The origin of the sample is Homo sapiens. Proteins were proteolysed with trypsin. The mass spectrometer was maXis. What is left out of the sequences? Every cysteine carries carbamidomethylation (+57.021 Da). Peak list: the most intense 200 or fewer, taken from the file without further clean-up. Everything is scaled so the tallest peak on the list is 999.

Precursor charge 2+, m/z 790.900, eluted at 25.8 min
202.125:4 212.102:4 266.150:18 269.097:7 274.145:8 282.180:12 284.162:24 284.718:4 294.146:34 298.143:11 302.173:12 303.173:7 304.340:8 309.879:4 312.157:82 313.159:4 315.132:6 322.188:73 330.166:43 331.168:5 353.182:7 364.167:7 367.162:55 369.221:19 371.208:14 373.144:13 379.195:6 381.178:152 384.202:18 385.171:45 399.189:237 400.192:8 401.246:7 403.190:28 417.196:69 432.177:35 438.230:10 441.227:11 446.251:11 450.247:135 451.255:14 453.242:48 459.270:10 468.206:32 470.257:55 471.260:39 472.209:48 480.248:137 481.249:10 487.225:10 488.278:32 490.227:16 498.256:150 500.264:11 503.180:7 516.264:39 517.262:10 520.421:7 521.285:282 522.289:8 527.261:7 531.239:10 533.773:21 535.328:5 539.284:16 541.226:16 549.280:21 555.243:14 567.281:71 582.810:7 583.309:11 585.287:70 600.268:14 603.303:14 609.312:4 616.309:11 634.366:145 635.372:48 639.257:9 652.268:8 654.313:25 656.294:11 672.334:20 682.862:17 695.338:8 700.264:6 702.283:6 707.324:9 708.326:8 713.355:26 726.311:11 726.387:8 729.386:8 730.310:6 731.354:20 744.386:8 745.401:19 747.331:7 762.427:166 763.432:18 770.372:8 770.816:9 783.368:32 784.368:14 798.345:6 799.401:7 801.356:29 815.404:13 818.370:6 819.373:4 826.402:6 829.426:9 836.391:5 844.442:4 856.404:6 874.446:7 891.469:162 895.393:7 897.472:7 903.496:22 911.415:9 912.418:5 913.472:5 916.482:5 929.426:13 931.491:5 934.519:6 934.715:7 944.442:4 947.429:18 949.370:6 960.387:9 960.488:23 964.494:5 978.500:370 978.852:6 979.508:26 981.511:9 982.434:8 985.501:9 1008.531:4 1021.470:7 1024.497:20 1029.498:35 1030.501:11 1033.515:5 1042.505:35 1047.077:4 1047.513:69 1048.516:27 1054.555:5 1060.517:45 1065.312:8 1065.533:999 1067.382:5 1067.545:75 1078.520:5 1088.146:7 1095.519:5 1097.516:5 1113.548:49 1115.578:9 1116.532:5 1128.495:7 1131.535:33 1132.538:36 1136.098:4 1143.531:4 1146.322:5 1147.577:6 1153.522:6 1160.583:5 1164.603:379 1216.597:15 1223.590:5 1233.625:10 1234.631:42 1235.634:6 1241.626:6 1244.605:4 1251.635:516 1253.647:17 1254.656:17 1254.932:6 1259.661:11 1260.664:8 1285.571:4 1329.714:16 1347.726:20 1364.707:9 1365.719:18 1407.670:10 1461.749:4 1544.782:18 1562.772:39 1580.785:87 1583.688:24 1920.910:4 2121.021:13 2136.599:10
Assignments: 302.17: a3 | 312.16: b3-18 | 313.16: b3-18 13C | 322.19: y2 | 330.17: b3 | 331.17: b3 13C | 399.19: b4-18 | 400.19: b4-18 13C | 417.20: b4 | 450.25: y3 | 498.26: b5-18 | 516.26: b5 | 521.29: y4 | 522.29: y4 13C | 582.81: y10^2 | 585.29: b6-18 | 603.30: b6 | 634.37: y5 | 635.37: y5 13C | 682.86: y12^2 | 745.40: y6-17 | 762.43: y6 | 763.43: y6 13C | 801.36: b8-18 | 874.45: y7-17 | 891.47: y7 | 929.43: b9-18 | 947.43: b9 | 960.49: y8-18 | 978.50: y8 | 979.51: y8 13C | 1042.51: b10-18 | 1047.51: y9-18 | 1048.52: y9-18 13C | 1060.52: b10 | 1065.53: y9 | 1113.55: b11-18 | 1147.58: y10-17 | 1164.60: y10 | 1233.63: y11-18 | 1251.64: y11 | 1364.71: y12 | 1580.79: p
Best match: ESISVSSEQLAQFR (confidence 99%)
Modifications: none | Matched intensity: 65% | Bond coverage: 11 of 13 | From protein: Carbonic anhydrase 1 (CA1, P00915) | Protein positions: 215-228 | Taxon: Homo sapiens | Order taken from the database: E1-S2, F13-R14